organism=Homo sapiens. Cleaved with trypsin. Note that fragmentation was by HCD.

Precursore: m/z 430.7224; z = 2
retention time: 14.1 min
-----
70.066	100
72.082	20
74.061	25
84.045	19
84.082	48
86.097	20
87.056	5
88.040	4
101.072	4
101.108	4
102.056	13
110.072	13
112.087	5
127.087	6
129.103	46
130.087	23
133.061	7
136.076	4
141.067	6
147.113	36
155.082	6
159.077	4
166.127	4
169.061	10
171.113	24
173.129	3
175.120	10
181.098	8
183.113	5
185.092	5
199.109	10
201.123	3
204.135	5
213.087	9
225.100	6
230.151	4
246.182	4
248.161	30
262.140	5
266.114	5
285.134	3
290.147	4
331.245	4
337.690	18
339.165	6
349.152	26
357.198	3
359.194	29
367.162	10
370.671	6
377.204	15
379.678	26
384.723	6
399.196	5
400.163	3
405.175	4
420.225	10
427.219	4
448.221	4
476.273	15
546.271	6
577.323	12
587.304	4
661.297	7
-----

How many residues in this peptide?
Length: 8 residues.

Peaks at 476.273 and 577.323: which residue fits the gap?
Observed difference: 101.050. Matching residue: threonine (T). Residue mass: 101.048.

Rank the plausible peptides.
#1 EGPTVETK, confident

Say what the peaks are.
imm(P)	70.066
imm(K-NH3)	84.082
y1-H2O	129.103
y1	147.113
y2	248.161
y3-H2O	359.194
imm(T)	74.061
int PT-CO	171.113
y1-NH3	130.087
imm(V)	72.082
imm(E-H2O)	84.045
y6^2+	337.690
y4	476.273
y3	377.204
a1	102.056
y5	577.323
int PT	199.109
b2-H2O	169.061
b4-H2O	367.162
int PT-H2O	181.098
int GP-CO	127.087
int GP	155.082
b3-H2O	266.114
int TV-H2O	183.113
y2-H2O	230.151
imm(K)	101.108
int PTVE	427.219
a2	159.077
int TV-CO	173.129
int TV	201.123
y7-H2O^2+	357.198